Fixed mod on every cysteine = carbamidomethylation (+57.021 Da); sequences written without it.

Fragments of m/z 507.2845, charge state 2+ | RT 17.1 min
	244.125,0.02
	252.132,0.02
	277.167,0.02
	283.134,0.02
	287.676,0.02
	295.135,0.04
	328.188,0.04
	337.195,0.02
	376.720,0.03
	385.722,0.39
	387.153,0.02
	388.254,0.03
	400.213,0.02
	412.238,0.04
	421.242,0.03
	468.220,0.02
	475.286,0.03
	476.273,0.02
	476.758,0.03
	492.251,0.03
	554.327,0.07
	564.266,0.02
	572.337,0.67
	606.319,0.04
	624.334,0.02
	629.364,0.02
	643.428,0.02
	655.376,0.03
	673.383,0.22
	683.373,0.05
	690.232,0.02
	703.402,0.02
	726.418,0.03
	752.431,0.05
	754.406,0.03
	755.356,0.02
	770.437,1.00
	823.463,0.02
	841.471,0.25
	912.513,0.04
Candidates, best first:
- TAAPTPSQLK, probability 99%
PTMs: none
Formula: C44H76N12O15
Precursor mass error: -0.9 ppm
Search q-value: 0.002
Cleavage: one end was not made by the enzyme
Assigned peaks:
244.125 → b3
328.188 → y6-H2O++
337.195 → y6++
376.720 → y7-H2O++
385.722 → y7++
388.254 → y3
412.238 → y8-H2O++
421.242 → y8++
475.286 → y4
554.327 → y5-H2O
572.337 → y5
624.334 → internal-PTPSQL
655.376 → y6-H2O
673.383 → y6
752.431 → y7-H2O
770.437 → y7
823.463 → y8-H2O
841.471 → y8
912.513 → y9

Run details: Sample origin: Mycobacterium phage Bxb1. Recorded for this sample: material: purified phage particles; extract: SDS lysate, S-trap tryptic digest. Digestion protease: trypsin. The instrument in this experiment was timsTOF Pro 2.